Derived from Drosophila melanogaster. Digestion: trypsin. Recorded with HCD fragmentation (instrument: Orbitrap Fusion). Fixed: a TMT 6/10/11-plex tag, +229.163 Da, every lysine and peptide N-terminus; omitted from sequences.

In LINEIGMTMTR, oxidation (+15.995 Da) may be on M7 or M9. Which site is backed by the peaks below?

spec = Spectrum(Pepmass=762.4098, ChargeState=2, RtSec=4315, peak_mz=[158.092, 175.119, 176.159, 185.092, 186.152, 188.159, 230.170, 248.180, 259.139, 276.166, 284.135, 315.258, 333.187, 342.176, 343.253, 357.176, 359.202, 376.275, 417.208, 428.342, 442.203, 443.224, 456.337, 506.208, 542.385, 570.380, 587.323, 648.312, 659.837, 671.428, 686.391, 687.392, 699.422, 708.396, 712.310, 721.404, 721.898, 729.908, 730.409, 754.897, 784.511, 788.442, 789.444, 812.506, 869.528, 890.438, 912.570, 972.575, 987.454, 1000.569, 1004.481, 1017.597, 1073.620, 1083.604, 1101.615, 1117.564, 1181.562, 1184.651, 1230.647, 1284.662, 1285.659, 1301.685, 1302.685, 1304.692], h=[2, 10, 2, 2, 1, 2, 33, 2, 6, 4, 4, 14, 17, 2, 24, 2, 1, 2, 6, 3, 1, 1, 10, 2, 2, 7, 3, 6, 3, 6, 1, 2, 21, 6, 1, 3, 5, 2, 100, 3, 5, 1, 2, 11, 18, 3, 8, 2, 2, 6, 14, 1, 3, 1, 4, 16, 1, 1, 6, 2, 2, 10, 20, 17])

A fit to b7 at 1000.569 and b8 at 1101.615 is obtained with M9 and not with M7. With the modification at M9, the peptide reads LINEIGMTM(+15.99)TR.

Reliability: confident
Peak annotations: 175.12 -> y1 | 276.17 -> y2 | 712.31 -> y6 | 1181.56 -> y10 | 343.25 -> b1 | 456.34 -> b2 | 570.38 -> b3 | 699.42 -> b4 | 812.51 -> b5 | 869.53 -> b6 | 1000.57 -> b7 | 1101.62 -> b8 | 158.09 -> y1-NH3 | 259.14 -> y2-NH3 | 359.20 -> y3-CH4SO | 648.31 -> y6-CH4SO | 890.44 -> y8-CH4SO | 1004.48 -> y9-CH4SO | 1117.56 -> y10-CH4SO | 1083.60 -> b8-H2O | 1184.65 -> b9-CH4SO | 1230.65 -> b9-H2O | 315.26 -> a1 | 428.34 -> a2 | 542.39 -> a3 | 671.43 -> a4 | 784.51 -> a5 | 972.58 -> a7 | 1073.62 -> a8 | 730.41 -> prec-CH4SO 2+ | 357.18 -> internal INE | 230.17 -> tag ion